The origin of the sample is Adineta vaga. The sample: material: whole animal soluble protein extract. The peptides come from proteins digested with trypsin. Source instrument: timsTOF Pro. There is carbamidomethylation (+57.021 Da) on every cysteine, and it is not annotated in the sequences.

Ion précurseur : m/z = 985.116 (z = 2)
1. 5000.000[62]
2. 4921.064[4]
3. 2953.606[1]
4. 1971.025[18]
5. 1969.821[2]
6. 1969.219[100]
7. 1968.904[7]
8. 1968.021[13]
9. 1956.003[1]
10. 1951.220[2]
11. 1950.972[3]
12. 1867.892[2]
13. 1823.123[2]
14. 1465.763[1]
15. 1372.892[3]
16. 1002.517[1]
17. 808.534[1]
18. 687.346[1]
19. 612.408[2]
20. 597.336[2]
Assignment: KENPKPQLLLPVPLVGVK [0.60] / other [0.40]
Peak labels:
mz,ion
597.34,b5
612.41,y6
808.53,y8
1372.89,y13
1823.12,b17
1969.22,prec